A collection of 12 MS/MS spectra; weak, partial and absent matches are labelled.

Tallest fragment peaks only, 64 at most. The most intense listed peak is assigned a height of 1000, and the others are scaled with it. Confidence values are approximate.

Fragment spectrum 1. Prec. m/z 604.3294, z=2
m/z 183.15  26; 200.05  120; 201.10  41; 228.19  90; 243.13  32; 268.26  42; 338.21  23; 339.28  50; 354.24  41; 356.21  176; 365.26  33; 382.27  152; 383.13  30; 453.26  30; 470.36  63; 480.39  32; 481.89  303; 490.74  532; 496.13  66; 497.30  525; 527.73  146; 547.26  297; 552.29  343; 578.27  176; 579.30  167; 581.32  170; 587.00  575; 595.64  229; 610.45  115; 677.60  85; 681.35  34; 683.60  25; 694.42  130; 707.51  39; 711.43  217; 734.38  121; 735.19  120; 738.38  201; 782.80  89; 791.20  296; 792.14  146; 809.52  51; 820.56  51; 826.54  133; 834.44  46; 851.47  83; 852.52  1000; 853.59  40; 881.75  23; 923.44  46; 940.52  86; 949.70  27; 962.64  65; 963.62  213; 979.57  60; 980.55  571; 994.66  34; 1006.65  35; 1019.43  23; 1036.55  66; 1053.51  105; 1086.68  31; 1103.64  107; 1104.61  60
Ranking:
* NLQNQIDNLK[Label:13C(6)15N(2)] 0.99
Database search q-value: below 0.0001
Protein's organism: Staphylococcus aureus
Order not shown by the fragments: none
Fragment annotation:
m/z 852.52: y(7)
m/z 980.55: y(8)
m/z 490.74: y(8)^2
m/z 497.30: y(4)
m/z 481.89: y(8)-H2O^2
m/z 547.26: y(9)^2
m/z 595.64: prec-H2O^2
m/z 711.43: b(6)
m/z 963.62: y(8)-NH3
m/z 738.38: y(6)
m/z 356.21: b(3)
m/z 581.32: b(5)-NH3
m/z 382.27: y(3)
m/z 826.54: b(7)
m/z 694.42: b(6)-NH3
m/z 200.05: a(2)
m/z 610.45: y(5)
m/z 1053.51: b(9)
m/z 228.19: b(2)
m/z 940.52: b(8)
m/z 1036.55: b(9)-NH3
m/z 962.64: y(8)-H2O
m/z 470.36: b(4)
m/z 809.52: b(7)-NH3
m/z 339.28: b(3)-NH3
m/z 834.44: y(7)-H2O
m/z 923.44: b(8)-NH3
m/z 268.26: y(2)
m/z 853.59: y(7) isotope
m/z 365.26: y(3)-NH3
m/z 383.13: y(3) isotope
m/z 453.26: b(4)-NH3
m/z 338.21: b(3)-H2O

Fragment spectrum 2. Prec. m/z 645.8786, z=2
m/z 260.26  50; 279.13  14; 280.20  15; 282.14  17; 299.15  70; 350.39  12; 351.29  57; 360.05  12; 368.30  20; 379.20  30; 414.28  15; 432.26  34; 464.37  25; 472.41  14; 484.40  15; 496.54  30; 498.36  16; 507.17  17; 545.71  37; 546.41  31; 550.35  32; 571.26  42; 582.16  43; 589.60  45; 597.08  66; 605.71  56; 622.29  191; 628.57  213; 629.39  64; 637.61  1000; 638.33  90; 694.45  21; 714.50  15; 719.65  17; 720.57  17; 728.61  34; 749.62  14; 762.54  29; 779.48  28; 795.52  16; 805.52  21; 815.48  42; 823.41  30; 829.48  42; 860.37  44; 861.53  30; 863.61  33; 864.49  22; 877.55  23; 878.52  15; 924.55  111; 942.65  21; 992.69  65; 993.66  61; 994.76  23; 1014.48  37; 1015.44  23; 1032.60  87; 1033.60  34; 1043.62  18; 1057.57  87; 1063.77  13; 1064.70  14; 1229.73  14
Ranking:
* LSVGATIVK[Label:13C(6)15N(2)]DNR[Label:13C(6)15N(4)] 0.99
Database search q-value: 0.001
Protein's organism: Staphylococcus aureus
Order not shown by the fragments: L1-A5, I7-V8, N11-R12
Fragment annotation:
m/z 299.15: y(2)
m/z 992.69: b(10)
m/z 432.26: y(7)^2
m/z 863.61: y(7)
m/z 550.35: y(4)
m/z 762.54: y(6)
m/z 877.55: b(9)
m/z 864.49: y(7) isotope
m/z 878.52: b(9) isotope

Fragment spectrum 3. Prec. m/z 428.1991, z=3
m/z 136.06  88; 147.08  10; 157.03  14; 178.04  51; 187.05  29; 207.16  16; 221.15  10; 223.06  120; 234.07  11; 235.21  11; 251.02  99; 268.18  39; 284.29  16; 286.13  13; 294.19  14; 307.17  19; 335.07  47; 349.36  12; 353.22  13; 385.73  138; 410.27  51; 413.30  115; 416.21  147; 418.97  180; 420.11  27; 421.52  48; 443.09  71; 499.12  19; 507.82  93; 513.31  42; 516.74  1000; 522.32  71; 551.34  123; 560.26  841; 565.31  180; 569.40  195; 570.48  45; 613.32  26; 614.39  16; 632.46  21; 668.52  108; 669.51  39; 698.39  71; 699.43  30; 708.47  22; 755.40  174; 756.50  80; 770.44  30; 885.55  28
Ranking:
* YSFDTFTHEK[Label:13C(6)15N(2)] 0.99
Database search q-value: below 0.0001
Protein's organism: Staphylococcus aureus
Order not shown by the fragments: T5-F6, T7-K10
Fragment annotation:
m/z 516.74: y(8)^2
m/z 560.26: y(9)^2
m/z 385.73: y(6)^2
m/z 551.34: y(9)-H2O^2
m/z 223.06: a(2)
m/z 251.02: b(2)
m/z 507.82: y(8)-H2O^2
m/z 136.06: Imm-Y
m/z 522.32: y(4)
m/z 513.31: b(4)
m/z 770.44: y(6)
m/z 885.55: y(7)

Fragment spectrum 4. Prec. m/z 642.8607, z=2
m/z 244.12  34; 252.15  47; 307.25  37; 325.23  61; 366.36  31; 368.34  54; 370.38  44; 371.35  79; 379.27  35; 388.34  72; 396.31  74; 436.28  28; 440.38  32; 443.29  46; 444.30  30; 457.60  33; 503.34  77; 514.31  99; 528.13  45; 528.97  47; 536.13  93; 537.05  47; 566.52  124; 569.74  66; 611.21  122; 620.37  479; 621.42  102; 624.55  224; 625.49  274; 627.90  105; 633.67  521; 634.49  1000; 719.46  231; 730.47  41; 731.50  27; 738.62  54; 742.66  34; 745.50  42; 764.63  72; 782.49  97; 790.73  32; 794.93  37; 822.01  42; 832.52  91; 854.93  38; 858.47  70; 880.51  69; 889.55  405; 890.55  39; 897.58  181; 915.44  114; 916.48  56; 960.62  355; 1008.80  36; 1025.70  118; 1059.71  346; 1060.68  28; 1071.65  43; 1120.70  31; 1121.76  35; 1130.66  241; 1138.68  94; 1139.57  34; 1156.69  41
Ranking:
* [Delta:H(2)C(2)]-KAVAGLSEDQLK 0.85
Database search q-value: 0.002
Protein's organism: Staphylococcus aureus
Order not shown by the fragments: S7-E8
Fragment annotation:
m/z 633.67: prec-H2O^2
m/z 889.55: y(8)
m/z 960.62: y(9)
m/z 1059.71: y(10)
m/z 625.49: a(7)
m/z 1130.66: y(11)
m/z 719.46: y(6)
m/z 897.58: b(9)
m/z 566.52: b(6)
m/z 1025.70: b(10)
m/z 782.49: b(8)
m/z 1138.68: b(11)
m/z 832.52: y(7)
m/z 371.35: y(3)-NH3
m/z 503.34: y(4)
m/z 396.31: b(4)
m/z 388.34: y(3)
m/z 880.51: b(9)-NH3
m/z 325.23: b(3)
m/z 368.34: a(4)
m/z 370.38: y(3)-H2O
m/z 890.55: y(8) isotope
m/z 307.25: b(3)-H2O
m/z 1121.76: b(11)-NH3
m/z 379.27: b(4)-NH3
m/z 1139.57: b(11) isotope
m/z 1120.70: b(11)-H2O
m/z 1060.68: y(10) isotope

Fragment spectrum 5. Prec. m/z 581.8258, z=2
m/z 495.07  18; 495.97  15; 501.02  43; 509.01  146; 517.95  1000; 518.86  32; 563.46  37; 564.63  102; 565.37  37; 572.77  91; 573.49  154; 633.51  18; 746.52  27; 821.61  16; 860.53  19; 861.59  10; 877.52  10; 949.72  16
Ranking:
* [Carbamidomethyl]-RGFTNINRK 0.65
Fragment annotation:
m/z 509.01: b(8)^2
m/z 572.77: prec-H2O^2
m/z 746.52: b(6)
m/z 860.53: b(7)
m/z 861.59: b(7) isotope

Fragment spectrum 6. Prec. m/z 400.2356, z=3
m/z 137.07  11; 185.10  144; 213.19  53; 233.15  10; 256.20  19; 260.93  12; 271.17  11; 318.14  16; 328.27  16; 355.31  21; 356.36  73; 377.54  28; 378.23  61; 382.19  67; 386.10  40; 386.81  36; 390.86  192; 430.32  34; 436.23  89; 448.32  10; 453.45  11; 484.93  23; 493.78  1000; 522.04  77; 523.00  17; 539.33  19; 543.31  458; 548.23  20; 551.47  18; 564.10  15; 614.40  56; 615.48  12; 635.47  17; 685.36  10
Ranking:
* IVDVHISHLR[Label:13C(6)15N(4)] 0.99
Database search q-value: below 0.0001
Protein's organism: Staphylococcus aureus
Order not shown by the fragments: H5-L9
Fragment annotation:
m/z 493.78: y(8)^2
m/z 543.31: y(9)^2
m/z 185.10: y(1)
m/z 436.23: y(7)^2
m/z 213.19: b(2)
m/z 386.81: y(6)^2
m/z 484.93: y(8)-H2O^2

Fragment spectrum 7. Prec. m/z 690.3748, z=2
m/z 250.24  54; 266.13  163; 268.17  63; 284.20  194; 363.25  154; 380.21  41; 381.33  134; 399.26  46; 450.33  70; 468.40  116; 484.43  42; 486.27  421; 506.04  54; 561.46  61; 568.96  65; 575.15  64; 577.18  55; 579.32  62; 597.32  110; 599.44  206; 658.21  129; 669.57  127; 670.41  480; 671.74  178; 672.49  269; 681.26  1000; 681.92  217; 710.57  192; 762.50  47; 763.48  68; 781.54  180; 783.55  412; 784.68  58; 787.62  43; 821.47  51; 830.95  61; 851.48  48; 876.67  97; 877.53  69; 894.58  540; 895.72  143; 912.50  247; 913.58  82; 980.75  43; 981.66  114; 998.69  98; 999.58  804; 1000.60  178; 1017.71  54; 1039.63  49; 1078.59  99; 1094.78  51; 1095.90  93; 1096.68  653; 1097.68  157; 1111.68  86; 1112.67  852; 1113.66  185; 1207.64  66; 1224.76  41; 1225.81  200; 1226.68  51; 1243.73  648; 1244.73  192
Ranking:
* K[Label:13C(6)15N(2)]MLSEIAISDEK[Label:13C(6)15N(2)] 0.99
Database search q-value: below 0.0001
Protein's organism: Staphylococcus aureus
Order not shown by the fragments: none
Fragment annotation:
m/z 681.26: prec-H2O^2
m/z 1112.67: y(10)
m/z 999.58: y(9)
m/z 1096.68: b(10)
m/z 1243.73: y(11)
m/z 894.58: b(8)
m/z 670.41: y(6)
m/z 486.27: y(4)
m/z 783.55: y(7)
m/z 912.50: y(8)
m/z 599.44: y(5)
m/z 1225.81: b(11)
m/z 284.20: y(2)
m/z 710.57: b(6)
m/z 1244.73: y(11) isotope
m/z 1113.66: y(10) isotope
m/z 781.54: b(7)
m/z 1000.60: y(9) isotope
m/z 1097.68: b(10) isotope
m/z 363.25: b(3)-H2O
m/z 895.72: b(8) isotope
m/z 381.33: b(3)
m/z 468.40: b(4)
m/z 981.66: b(9)
m/z 597.32: b(5)
m/z 1078.59: b(10)-H2O
m/z 876.67: b(8)-H2O
m/z 913.58: y(8) isotope
m/z 450.33: b(4)-H2O
m/z 763.48: b(7)-H2O
m/z 1207.64: b(11)-H2O
m/z 268.17: b(2)
m/z 579.32: b(5)-H2O
m/z 784.68: y(7) isotope
m/z 250.24: b(2)-H2O
m/z 1094.78: y(10)-H2O
m/z 399.26: y(3)

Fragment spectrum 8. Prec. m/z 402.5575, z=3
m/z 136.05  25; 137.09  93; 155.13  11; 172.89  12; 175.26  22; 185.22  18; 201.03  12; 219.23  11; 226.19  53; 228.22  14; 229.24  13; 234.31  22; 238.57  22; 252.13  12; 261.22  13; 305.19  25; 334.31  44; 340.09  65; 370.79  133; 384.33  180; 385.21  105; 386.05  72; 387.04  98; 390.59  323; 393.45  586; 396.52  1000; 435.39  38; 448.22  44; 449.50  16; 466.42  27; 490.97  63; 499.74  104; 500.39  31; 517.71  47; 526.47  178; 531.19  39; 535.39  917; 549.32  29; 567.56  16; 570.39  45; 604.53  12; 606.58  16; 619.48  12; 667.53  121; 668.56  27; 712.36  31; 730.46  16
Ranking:
* K[Label:13C(6)15N(2)]AEETYK[Label:13C(6)15N(2)]GQK[Label:13C(6)15N(2)] 0.99
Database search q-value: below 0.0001
Protein's organism: Staphylococcus aureus
Order not shown by the fragments: T5-K7, G8-K10
Fragment annotation:
m/z 396.52: prec-H2O^3
m/z 535.39: y(9)^2
m/z 526.47: b(9)^2 or y(9)-H2O^2
m/z 370.79: y(6)^2
m/z 499.74: y(8)^2
m/z 137.09: y(1)-H2O
m/z 340.09: y(3)
m/z 448.22: b(4)-H2O
m/z 435.39: y(7)^2
m/z 712.36: b(6)-H2O
m/z 549.32: b(5)-H2O
m/z 466.42: b(4)
m/z 136.05: Imm-Y

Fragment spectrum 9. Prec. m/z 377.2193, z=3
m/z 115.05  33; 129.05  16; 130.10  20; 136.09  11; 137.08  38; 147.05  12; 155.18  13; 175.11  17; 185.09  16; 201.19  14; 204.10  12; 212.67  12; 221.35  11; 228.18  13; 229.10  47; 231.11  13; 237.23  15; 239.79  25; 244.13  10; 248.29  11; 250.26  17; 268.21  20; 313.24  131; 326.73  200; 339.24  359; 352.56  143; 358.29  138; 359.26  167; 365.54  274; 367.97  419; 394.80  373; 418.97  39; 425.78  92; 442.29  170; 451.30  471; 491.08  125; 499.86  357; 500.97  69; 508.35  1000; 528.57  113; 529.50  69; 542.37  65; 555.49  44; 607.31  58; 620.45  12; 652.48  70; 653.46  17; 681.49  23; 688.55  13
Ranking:
* GGNLK[Label:13C(6)15N(2)]PLEQR[Label:13C(6)15N(4)] 0.99
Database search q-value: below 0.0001
Order not shown by the fragments: Q9-R10
Fragment annotation:
m/z 508.35: y(8)^2
m/z 451.30: y(7)^2
m/z 394.80: y(6)^2
m/z 339.24: y(8)^3
m/z 326.73: y(5)^2
m/z 442.29: y(3)
m/z 352.56: y(9)-H2O^3 or y(9)-NH3^3
m/z 358.29: y(9)^3
m/z 313.24: y(2)
m/z 652.48: y(5)
m/z 229.10: b(3)
m/z 555.49: y(4)
m/z 115.05: b(2)
m/z 239.79: b(5)^2
m/z 653.46: y(5) isotope

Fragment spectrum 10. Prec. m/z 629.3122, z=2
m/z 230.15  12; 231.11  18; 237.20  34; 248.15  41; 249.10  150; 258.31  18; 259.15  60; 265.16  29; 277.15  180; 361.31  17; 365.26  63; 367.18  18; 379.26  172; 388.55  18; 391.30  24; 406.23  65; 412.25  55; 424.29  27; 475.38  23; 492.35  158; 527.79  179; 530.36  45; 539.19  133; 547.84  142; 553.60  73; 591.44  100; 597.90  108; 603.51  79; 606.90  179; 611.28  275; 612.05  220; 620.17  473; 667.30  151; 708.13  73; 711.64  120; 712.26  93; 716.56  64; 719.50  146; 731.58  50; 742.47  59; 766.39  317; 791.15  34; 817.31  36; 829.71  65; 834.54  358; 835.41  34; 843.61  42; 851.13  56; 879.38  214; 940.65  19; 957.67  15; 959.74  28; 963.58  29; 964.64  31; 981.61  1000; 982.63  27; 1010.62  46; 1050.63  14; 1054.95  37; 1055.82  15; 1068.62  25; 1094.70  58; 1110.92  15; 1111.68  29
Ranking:
* [Delta:H(2)C(2)]-YSFDQVIMTK 0.85
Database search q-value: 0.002
Protein's organism: Staphylococcus aureus
Order not shown by the fragments: none
Fragment annotation:
m/z 981.61: y(8)
m/z 620.17: prec-H2O^2
m/z 834.54: y(7)
m/z 766.39: b(6)
m/z 879.38: b(7)
m/z 277.15: b(2)
m/z 379.26: y(3)
m/z 492.35: y(4)
m/z 667.30: b(5)
m/z 249.10: a(2)
m/z 719.50: y(6)
m/z 539.19: b(4)
m/z 591.44: y(5)
m/z 406.23: b(3)-H2O
m/z 259.15: b(2)-H2O
m/z 1010.62: b(8)
m/z 248.15: y(2)
m/z 835.41: y(7) isotope
m/z 963.58: y(8)-H2O
m/z 1111.68: b(9)
m/z 424.29: b(3)
m/z 982.63: y(8) isotope
m/z 1068.62: y(9)
m/z 475.38: y(4)-NH3
m/z 1050.63: y(9)-H2O
m/z 230.15: y(2)-H2O

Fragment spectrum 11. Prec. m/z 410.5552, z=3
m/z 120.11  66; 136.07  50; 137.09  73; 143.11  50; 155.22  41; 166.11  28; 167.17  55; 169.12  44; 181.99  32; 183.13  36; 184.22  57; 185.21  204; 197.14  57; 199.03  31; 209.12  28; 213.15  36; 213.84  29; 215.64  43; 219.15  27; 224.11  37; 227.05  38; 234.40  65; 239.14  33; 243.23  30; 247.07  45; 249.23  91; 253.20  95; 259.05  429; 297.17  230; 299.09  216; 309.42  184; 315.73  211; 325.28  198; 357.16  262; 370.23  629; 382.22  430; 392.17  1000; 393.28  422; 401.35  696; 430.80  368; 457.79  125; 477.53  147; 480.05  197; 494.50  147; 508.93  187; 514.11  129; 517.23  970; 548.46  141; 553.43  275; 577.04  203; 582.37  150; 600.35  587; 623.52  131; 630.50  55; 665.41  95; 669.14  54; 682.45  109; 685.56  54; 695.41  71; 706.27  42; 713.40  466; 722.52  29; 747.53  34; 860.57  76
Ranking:
* AAQLSEIFANR[Label:13C(6)15N(4)] 0.99
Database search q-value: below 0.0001
Protein's organism: Staphylococcus aureus
Order not shown by the fragments: Q3-E6
Fragment annotation:
m/z 517.23: y(4)
m/z 370.23: y(3)
m/z 600.35: b(6)
m/z 713.40: b(7)
m/z 430.80: b(8)^2
m/z 357.16: b(7)^2
m/z 299.09: y(2)
m/z 315.73: y(5)^2
m/z 185.21: y(1)
m/z 253.20: b(3)-H2O
m/z 860.57: b(8)
m/z 695.41: b(7)-H2O
m/z 120.11: Imm-F
m/z 630.50: y(5)
m/z 167.17: y(1)-H2O
m/z 143.11: b(2)
m/z 243.23: a(3)

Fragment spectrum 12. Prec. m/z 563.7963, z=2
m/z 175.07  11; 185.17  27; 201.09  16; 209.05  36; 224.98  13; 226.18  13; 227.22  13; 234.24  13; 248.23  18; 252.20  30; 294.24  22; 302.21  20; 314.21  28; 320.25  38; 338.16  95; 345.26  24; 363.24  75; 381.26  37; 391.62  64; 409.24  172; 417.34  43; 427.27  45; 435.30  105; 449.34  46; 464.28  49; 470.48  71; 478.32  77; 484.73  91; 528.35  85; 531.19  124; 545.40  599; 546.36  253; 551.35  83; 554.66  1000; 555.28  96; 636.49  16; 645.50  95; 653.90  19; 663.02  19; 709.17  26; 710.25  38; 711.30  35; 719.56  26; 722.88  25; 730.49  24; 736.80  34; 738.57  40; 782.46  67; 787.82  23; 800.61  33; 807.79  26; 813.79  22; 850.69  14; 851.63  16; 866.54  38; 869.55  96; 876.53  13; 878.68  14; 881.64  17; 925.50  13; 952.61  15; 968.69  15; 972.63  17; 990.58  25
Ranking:
* ASVSHVEIER 0.99
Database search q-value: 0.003
Protein's organism: Staphylococcus aureus
Order not shown by the fragments: A1-S2, I8-R10
Fragment annotation:
m/z 554.66: prec-H2O^2
m/z 546.36: y(4)
m/z 435.30: y(7)^2
m/z 869.55: y(7)
m/z 645.50: y(5)
m/z 484.73: y(8)^2
m/z 528.35: y(4)-H2O or y(9)^2
m/z 782.46: y(6)
m/z 464.28: b(5)-H2O
m/z 417.34: y(3)
m/z 345.26: b(4)

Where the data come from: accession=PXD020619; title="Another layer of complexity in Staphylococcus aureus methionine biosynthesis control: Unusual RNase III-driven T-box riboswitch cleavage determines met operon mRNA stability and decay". Sample origin: Staphylococcus aureus subsp. aureus str. Newman. The protease used was trypsin. MS2 resolution: low (0.5 m/z tolerance).